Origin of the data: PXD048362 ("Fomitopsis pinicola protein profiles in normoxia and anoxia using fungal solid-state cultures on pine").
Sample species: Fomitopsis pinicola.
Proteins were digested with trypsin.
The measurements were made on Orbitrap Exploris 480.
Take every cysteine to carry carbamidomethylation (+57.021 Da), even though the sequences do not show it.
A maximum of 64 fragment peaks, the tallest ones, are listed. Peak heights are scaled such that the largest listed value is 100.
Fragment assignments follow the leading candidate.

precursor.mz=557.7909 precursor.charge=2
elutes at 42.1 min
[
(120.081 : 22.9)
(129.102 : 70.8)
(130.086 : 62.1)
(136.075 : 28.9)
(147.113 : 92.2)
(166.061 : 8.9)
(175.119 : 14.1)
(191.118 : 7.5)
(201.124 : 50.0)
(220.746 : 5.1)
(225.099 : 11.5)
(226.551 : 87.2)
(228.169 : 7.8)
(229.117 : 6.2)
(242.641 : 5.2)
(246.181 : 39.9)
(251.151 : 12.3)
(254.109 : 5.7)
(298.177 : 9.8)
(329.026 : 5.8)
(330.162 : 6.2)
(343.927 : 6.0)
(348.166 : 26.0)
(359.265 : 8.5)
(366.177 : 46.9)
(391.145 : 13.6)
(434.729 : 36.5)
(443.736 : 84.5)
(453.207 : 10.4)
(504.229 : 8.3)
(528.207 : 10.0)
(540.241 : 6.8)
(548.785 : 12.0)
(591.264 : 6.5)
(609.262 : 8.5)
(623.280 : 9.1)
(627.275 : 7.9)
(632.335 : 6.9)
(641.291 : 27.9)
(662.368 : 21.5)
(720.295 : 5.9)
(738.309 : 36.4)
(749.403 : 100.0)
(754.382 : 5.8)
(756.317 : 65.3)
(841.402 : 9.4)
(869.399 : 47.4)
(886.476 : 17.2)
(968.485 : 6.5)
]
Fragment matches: y_1 at 147.113 | y_2 at 246.181 | y_3 at 359.265 | y_6 at 662.368 | y_7 at 749.403 | y_8^2 at 443.736 | b_2 at 229.117 | b_3 at 366.177 | b_4 at 453.207 | b_5 at 540.241 | b_6 at 627.275 | b_7 at 756.317 | b_8 at 869.399 | y_1-H2O at 129.102 | y_1-NH3 at 130.086 | y_2-H2O at 228.169 | y_8-H2O^2 at 434.729 | b_3-H2O at 348.166 | b_6-H2O at 609.262 | b_7-H2O at 738.309 | a_2 at 201.124 | a_8 at 841.402 | p-H2O^2 at 548.785 | internal-HS at 225.099 | internal-LH at 251.151 | internal-SSSE at 391.145
Putative peptide: DLHSSSEIVK - secure
Modifications: none
Chemical formula: C47H79N13O18
Monoisotopic mass: 1113.5666 Da
Mass error: +0.6 ppm
Measured neutral mass: 1113.567 Da
Order not shown by the fragments: D1-L2